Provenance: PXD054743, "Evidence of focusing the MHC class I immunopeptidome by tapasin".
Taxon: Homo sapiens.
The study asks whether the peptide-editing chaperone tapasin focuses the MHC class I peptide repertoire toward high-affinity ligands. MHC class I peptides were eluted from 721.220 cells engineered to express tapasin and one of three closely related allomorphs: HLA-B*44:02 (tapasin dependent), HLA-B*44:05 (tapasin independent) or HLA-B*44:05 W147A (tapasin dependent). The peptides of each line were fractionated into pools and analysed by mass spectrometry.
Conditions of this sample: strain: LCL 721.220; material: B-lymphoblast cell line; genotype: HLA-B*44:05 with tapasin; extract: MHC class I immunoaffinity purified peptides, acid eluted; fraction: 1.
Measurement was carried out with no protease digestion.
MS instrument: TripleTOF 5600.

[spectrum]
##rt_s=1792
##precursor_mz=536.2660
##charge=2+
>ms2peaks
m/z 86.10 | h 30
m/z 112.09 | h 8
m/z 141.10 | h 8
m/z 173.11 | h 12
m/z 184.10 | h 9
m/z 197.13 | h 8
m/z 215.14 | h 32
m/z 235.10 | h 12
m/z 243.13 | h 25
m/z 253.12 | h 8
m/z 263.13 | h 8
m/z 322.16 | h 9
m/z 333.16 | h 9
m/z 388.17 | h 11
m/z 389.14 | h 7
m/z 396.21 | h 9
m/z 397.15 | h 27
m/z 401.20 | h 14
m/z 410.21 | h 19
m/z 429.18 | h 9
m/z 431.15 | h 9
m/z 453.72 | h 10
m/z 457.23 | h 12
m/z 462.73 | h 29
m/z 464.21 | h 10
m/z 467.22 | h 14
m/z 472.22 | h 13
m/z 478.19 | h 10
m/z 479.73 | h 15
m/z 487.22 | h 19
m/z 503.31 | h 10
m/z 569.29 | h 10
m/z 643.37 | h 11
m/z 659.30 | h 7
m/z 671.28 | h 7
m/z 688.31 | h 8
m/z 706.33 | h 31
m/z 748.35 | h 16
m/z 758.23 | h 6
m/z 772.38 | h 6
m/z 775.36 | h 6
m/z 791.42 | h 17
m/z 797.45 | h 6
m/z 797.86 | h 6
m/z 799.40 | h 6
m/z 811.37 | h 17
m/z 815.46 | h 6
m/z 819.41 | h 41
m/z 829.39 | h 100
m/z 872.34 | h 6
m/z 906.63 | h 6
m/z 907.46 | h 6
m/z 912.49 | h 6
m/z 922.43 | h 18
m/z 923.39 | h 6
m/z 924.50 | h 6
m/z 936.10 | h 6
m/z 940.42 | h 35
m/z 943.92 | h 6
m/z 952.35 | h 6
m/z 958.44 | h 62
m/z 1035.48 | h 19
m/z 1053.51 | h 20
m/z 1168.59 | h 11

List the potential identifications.
LEGERPHSF - 98%

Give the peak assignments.
86.10 -> imm. L/I, 215.14 -> a2, 235.10 -> y2-H2O, 243.13 -> b2, 253.12 -> y2, 401.20 -> b7-H2O++, 410.21 -> b7++, 453.72 -> b8++, 479.73 -> y8++, 772.38 -> y6, 791.42 -> a7, 811.37 -> y7-H2O, 819.41 -> b7, 829.39 -> y7, 940.42 -> y8-H2O, 958.44 -> y8

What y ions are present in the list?
y2, y6, y7 and y8.

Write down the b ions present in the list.
b2, b7 and b8.

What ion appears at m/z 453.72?
The signal at m/z 453.72 is annotated b8++: the first 8 residues (LEGERPHS), charge 2+.